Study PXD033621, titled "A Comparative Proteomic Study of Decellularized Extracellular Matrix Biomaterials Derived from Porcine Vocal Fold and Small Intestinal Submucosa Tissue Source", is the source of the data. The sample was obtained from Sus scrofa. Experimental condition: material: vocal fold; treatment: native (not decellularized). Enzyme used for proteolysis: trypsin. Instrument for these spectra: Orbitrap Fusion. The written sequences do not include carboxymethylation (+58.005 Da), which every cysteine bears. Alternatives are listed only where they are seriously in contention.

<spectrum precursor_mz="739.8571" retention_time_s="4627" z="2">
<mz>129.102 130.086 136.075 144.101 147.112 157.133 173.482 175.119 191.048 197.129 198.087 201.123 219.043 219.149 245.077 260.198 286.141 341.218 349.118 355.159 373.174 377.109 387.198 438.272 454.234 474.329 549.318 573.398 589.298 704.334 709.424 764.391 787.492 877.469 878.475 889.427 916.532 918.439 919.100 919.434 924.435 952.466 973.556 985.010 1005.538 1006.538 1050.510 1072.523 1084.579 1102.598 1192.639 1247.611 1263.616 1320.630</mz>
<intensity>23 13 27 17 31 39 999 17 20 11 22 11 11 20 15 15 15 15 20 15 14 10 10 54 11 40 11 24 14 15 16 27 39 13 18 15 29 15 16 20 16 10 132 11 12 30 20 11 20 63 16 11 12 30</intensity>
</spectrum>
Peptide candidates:
  ASGCEGEDVVTLLK (confident)
Matched intensity: 25%; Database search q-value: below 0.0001; Residues the ladder does not order: D8-V9, T11-L12
Matched peaks:
m/z 973.556: y9
m/z 1102.598: y10
m/z 474.329: y4
m/z 787.492: y7
m/z 147.112: y1
m/z 1320.630: y12
m/z 916.532: y8
m/z 573.398: y5
m/z 129.102: y1-H2O
m/z 198.087: b3-H2O
m/z 1084.579: y10-H2O
m/z 349.118: a4
m/z 704.334: y13²⁺
m/z 260.198: y2
m/z 130.086: y1-NH3
m/z 1263.616: y11
m/z 377.109: b4